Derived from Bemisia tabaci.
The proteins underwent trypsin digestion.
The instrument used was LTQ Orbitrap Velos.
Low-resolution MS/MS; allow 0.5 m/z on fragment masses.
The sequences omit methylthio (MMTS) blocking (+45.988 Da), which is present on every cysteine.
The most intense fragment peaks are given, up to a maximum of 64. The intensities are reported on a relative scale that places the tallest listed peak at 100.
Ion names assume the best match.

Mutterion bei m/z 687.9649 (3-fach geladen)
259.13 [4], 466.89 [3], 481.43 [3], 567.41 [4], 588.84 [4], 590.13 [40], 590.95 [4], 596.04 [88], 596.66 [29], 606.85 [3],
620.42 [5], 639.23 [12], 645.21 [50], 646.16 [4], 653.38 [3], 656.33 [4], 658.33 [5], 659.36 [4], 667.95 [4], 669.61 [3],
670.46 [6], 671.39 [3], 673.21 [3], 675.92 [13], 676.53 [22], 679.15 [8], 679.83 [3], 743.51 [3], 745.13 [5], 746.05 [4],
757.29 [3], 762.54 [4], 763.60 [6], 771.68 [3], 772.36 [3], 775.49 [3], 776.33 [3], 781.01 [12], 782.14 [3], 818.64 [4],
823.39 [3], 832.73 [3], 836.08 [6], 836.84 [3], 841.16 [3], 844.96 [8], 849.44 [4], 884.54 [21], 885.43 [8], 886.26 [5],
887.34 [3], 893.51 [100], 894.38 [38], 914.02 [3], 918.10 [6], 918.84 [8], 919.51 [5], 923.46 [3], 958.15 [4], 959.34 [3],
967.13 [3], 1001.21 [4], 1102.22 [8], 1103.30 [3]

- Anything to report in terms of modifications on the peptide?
  Yes - acetylation on the N-terminus.

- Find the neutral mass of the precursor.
  Result 2060.873 Da; calc: (m/z − 1.00728) × 3.

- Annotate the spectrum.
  {"b2-H2O": 259.13, "b10^2": 588.84, "y15-H2O^3 or y5-H2O": 590.13, "y15^3": 596.04, "y10^2": 620.42, "y16-H2O^3 or b16^3": 639.23, "y16^3": 645.21, "b11^2": 653.38, "y11^2": 676.53, "y6": 757.29, "y13^2": 781.01, "b7": 823.39, "y14^2": 844.96, "b14^2": 849.44, "y15-H2O^2": 884.54, "y15^2": 893.51, "y16^2": 967.13}

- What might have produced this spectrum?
  (ac)-SFPQAHLHTDECNEFAK (99%)